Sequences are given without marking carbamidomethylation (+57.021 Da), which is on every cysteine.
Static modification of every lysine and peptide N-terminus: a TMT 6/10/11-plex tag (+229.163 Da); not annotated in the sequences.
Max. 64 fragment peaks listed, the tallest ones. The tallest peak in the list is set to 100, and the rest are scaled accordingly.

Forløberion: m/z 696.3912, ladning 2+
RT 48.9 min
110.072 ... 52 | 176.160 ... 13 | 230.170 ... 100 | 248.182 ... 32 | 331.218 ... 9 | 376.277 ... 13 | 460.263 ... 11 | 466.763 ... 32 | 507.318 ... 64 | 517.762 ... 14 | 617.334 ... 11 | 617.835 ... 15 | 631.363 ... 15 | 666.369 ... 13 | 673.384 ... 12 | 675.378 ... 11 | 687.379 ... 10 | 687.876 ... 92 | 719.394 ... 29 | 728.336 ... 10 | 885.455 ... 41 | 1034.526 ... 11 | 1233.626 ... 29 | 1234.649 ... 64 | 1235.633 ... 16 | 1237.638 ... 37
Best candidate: TEGRPDMK
Reliability: 95%
Close rivals: n/a
Chemical formula: C53[13C]8H104N14[15N]2O18S
Calculated mass: 1390.7644 Da
Precursor error: +2.5 ppm
Bonds covered: 5 of 7
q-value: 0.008
Peaks accounted for:
110.072 ... 52 = ? | 176.160 ... 13 = ? | 230.170 ... 100 = tag ion | 248.182 ... 32 = ? | 331.218 ... 9 = b1+ | 376.277 ... 13 = y1+ | 460.263 ... 11 = b2+ | 466.763 ... 32 = y6++ | 507.318 ... 64 = y2+ | 517.762 ... 14 = ? | 617.334 ... 11 = ? | 617.835 ... 15 = ? | 631.363 ... 15 = ? | 666.369 ... 13 = ? | 673.384 ... 12 = b4+ | 675.378 ... 11 = ? | 687.379 ... 10 = precursor-H2O++ | 687.876 ... 92 = precursor-NH3++ | 719.394 ... 29 = y4+ | 728.336 ... 10 = ? | 885.455 ... 41 = b6+ | 1034.526 ... 11 = ? | 1233.626 ... 29 = ? | 1234.649 ... 64 = ? | 1235.633 ... 16 = ? | 1237.638 ... 37 = ?

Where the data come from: Organism(s): Felis catus. Sample conditions: material: serum. Proteins were proteolysed with trypsin. Instrument of acquisition: Q Exactive.